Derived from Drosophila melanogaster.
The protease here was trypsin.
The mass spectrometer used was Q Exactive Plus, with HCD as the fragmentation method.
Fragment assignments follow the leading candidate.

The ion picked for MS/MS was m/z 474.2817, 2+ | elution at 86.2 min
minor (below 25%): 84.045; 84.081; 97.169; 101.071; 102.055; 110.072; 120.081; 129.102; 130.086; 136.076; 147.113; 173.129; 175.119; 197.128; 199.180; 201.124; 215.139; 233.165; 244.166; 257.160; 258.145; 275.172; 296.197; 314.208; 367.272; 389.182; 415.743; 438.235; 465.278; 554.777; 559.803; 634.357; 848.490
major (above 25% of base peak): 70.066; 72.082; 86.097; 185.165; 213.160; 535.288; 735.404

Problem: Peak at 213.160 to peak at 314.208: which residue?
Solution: The gap is 101.048, which matches threonine (T), residue mass 101.048.

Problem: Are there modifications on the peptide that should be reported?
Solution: No, none to report.

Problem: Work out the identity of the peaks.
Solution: 147.113 -> y1; 275.172 -> y2; 438.235 -> y3; 535.288 -> y4; 634.357 -> y5; 735.404 -> y6; 848.490 -> y7; 213.160 -> b2; 314.208 -> b3; 129.102 -> y1-18; 130.086 -> y1-17; 257.160 -> y2-18; 258.145 -> y2-17; 415.743 -> y7-18(2+); 296.197 -> b3-18; 185.165 -> a2; 465.278 -> prec-18(2+); 173.129 -> TV-28 internal; 197.128 -> VP internal; 201.124 -> TV internal; 215.139 -> LT internal; 389.182 -> PYQ internal; 70.066 -> imm P; 72.082 -> imm V; 84.045 -> imm Q-17; 84.081 -> imm K-17; 86.097 -> imm L/I; 101.071 -> imm Q; 136.076 -> imm Y

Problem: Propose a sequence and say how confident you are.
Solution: {"VLTVPYQK": "99%"}

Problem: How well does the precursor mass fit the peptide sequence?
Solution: Against the calculated m/z of 474.2817, the error is +0.1 ppm.

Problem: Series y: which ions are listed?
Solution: y1, y2, y3, y4, y5, y6 and y7.

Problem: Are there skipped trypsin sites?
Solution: No missed sites.

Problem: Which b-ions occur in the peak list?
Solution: b2 and b3.